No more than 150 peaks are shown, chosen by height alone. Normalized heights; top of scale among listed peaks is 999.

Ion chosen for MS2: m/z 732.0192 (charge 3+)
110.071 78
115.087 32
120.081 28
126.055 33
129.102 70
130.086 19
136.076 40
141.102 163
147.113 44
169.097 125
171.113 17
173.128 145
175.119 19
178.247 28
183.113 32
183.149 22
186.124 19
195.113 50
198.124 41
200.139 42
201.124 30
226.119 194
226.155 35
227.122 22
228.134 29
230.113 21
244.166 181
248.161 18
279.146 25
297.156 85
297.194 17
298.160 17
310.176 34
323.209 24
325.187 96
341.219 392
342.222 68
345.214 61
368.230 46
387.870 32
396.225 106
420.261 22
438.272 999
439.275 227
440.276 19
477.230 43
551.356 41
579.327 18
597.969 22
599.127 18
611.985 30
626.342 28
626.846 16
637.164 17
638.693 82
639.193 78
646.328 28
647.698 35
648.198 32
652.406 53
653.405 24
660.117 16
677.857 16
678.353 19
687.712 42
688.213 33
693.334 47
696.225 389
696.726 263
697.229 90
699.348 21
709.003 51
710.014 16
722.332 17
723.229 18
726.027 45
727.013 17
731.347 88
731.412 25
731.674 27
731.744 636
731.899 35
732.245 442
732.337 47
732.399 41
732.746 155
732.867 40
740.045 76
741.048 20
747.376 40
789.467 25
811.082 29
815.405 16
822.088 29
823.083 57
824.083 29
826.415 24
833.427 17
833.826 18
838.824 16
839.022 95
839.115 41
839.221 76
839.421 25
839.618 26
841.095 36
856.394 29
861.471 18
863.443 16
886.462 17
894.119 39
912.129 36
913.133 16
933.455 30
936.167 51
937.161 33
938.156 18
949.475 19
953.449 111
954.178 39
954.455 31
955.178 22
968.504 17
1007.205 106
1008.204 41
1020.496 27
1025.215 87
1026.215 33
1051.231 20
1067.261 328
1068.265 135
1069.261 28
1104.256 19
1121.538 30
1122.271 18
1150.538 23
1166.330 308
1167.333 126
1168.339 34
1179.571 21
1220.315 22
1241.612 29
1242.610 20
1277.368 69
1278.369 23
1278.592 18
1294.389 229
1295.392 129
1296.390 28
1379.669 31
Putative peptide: K(cam)LSVAC(cam)FYGGTPYGGQFER, probability 0.20 or (cam)-KLSVAC(cam)FYGGTPYGGQFER, probability 0.15
Too few site-determining ions to place the modification firmly.
Peak identities (first sequence): y3^2 (226.119); b2-H2O^2 (141.102); y8 (953.449); y6 (693.334); b3-H2O (368.230); y8^2 (477.230); imm Y (136.076); y8+i (954.455); b11 (1241.612); y7 (856.394); imm F (120.081); y11-H2O (1150.538); b6-NH3 (699.348); b11+i (1242.610); y1 (175.119); b7 (863.443)

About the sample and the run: Sample source (organism): Homo sapiens. FOXK2 immunoprecipitates digested by S-Trap with trypsin/LysC; OGT gel bands in-gel trypsin digested, C8 ZipTip cleanup. nanoAcquity UPLC C18 nanoLC on Orbitrap Fusion Lumos; HCD-product-dependent EThcD for FOXK2, HCD for OGT. The sample: material: immunoprecipitated FOXK2 protein; extract: FOXK2 immunoprecipitation, S-Trap digest. Digest: trypsin. Instrument: Orbitrap Fusion Lumos (fragmentation by HCD).